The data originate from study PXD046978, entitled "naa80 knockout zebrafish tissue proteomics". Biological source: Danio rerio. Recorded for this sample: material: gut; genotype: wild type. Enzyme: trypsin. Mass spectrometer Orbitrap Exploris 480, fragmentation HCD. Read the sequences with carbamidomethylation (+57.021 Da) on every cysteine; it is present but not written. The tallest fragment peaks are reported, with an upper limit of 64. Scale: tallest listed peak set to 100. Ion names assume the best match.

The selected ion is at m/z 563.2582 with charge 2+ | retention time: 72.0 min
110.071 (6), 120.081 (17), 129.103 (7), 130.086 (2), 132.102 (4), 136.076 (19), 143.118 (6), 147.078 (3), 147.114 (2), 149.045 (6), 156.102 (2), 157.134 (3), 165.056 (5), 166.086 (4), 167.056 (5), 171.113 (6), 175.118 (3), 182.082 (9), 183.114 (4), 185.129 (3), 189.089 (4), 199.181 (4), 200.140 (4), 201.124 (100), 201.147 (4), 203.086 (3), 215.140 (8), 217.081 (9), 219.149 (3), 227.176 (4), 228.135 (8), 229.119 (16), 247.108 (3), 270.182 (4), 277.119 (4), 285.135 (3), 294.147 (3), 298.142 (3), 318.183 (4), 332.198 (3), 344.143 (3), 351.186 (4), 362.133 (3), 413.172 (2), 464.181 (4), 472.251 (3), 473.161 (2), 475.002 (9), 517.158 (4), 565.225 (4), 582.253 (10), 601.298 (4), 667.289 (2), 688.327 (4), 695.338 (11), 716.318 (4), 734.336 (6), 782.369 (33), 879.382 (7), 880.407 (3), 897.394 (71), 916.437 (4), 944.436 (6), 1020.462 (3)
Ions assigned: 201.12 a2; 897.39 y7; 782.37 y6; 136.08 immonium Y; 229.12 b2; 695.34 y5; 582.25 y4; 182.08 y1; 879.38 y7-H2O; 944.44 b8; 916.44 a8; 565.23 y4-NH3; 344.14 b3; 472.25 internal DSIR; 413.17 b4-H2O
Ranked matches:
#1 DLDSIRDEY - 99%
Formula: C47H72N12O20 | Calculated mass: 1124.4986 Da | Protein: Desmoplakin-A (dspa, A0A8M2BID5) | Location: 749-757 | Taxon: Danio rerio | Measured neutral mass: 1124.502 Da | Residues the ladder does not order: D1-L2, R6-E8